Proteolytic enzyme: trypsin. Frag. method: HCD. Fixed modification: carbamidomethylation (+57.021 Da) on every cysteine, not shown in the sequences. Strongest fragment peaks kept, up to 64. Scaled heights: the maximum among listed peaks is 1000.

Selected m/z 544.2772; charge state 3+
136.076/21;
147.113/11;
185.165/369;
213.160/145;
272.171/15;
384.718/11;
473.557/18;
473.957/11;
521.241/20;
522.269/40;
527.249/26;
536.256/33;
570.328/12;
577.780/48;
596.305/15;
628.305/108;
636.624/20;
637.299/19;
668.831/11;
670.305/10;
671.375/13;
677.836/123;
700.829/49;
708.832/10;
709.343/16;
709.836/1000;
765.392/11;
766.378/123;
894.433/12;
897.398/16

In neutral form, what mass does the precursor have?
From (m/z − 1.00728) × 3 we get 1629.810 Da.

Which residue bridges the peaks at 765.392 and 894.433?
Peak-to-peak difference 129.041; matches glutamate (E), residue mass 129.043.

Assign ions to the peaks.
y2+ = 272.171 | y4+ = 522.269 | y5+ = 637.299 | y6+ = 765.392 | y7+ = 894.433 | y8++ = 521.241 | y9++ = 577.780 | y10++ = 628.305 | y11++ = 709.836 | y11+++ = 473.557 | y12++ = 766.378 | b2+ = 213.160 | y10-CH4SO++ = 596.305 | y11-CH4SO++ = 677.836 | y11-H2O++ = 700.829 | a2+ = 185.165 | immonium Y = 136.076

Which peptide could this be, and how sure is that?
  VIYTLM[Oxidation]EKDSYPR	0.99